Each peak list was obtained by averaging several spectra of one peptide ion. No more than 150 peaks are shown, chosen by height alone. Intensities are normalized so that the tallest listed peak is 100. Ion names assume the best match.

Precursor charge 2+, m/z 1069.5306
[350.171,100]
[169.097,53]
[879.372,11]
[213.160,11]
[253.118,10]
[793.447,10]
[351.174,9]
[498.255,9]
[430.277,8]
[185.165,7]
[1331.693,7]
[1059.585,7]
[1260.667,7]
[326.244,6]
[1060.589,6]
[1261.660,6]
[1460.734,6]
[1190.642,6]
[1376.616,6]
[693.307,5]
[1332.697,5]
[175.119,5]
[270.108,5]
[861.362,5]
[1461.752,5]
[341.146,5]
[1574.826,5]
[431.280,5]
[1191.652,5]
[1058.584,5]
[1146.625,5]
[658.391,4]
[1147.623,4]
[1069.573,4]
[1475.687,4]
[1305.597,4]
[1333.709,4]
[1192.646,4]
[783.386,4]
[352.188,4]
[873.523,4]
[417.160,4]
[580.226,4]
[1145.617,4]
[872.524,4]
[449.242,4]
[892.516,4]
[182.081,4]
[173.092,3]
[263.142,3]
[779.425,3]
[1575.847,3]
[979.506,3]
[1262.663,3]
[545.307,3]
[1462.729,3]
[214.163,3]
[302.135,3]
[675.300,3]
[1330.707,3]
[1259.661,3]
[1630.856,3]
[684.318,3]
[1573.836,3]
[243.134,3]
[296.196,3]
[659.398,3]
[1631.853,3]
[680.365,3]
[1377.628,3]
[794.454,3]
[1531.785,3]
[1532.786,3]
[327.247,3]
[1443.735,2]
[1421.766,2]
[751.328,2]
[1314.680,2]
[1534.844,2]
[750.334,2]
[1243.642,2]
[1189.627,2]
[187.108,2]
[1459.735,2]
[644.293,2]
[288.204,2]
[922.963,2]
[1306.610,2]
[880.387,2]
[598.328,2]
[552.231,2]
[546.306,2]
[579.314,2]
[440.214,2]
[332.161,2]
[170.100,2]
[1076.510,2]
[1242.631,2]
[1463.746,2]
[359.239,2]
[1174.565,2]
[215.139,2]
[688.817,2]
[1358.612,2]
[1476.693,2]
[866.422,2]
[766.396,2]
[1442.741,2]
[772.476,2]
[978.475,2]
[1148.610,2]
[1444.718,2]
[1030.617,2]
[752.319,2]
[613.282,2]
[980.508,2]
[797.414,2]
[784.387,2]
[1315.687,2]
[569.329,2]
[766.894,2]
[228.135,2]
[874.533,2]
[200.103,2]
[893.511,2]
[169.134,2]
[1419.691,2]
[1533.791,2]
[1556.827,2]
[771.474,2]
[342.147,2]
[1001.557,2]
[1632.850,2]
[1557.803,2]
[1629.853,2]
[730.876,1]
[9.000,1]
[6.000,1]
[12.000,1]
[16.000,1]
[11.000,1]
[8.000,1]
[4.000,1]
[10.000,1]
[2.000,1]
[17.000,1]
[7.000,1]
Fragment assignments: b2 (173.092) | y1 (182.081) | y2 (253.118) | b3 (302.135) | y3-H2O (332.161) | y3 (350.171) | y3 M+1 (351.174) | b4 (417.160) | y4 (449.242) | int(PVTEA) (498.255) | a5 (552.231) | b5 (580.226) | b6-H2O (675.300) | b6 (693.307) | b7 (750.334) | b8-H2O (861.362) | b8 (879.372) | b8 M+1 (880.387) | b12 (1305.597) | b12 M+1 (1306.610) | b13-H2O (1358.612) | b13 (1376.616) | b13 M+1 (1377.628) | b14 (1475.687) | b14 M+1 (1476.693)
Shortlist: {"TAEDYLGEPVTEAVITVPAY": "99%"}
Modifications: none | Molecular formula: C97H148N20O34 | Calculated mass: 2137.0467 Da | Share of listed intensity explained: 34% | Cleavages seen: 14 of 19 | Taxon: Escherichia coli | Order not fixed by the main ion series: T1-A2, P9-E12, I15-T16

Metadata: The sample was taken from Escherichia coli. Fragmentation | HCD.